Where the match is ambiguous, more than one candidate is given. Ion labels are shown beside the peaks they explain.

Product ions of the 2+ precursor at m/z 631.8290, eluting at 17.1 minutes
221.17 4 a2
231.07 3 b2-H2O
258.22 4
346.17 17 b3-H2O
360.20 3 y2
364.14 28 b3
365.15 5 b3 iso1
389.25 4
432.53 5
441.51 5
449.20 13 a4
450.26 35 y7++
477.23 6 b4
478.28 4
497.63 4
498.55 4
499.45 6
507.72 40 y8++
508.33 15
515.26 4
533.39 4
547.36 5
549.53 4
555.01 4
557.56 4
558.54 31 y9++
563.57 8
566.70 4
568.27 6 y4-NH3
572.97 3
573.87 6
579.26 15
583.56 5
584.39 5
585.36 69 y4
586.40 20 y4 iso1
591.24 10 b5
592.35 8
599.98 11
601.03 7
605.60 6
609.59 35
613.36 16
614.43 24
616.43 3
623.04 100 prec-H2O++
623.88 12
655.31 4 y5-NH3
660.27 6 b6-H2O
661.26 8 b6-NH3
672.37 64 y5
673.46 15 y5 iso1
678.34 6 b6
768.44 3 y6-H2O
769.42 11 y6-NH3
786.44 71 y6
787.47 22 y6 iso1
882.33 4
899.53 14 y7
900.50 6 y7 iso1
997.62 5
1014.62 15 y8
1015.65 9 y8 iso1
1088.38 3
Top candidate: FTDLNSPQK[+57.0215]R
How sure: 90%
Elemental formula: C54H87N17O18; Matched intensity: 72%; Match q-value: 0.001; Protein: Small ribosomal subunit protein uS12 (rpsL, A6QEJ7); Protein's organism: Staphylococcus aureus; Observed mass: 1261.643 Da; Stretches of unproven order: P7-Q8, K9-R10

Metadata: The sample was prepared from Staphylococcus aureus subsp. aureus str. Newman. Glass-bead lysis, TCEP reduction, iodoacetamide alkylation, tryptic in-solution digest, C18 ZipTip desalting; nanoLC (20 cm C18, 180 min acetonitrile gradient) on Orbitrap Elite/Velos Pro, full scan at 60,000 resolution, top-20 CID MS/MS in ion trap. Conditions of this sample: strain: Newman; material: cells; medium: chemically defined medium without methionine; treatment: methionine addition after methionine deprivation; dose: 10 mM methionine; time: 60 min after methionine addition; method: Orbitrap Elite, label-free. Digestion was done with trypsin. Fragmentation was done with CID. Fragment masses are of low resolution, good to about 0.5 m/z.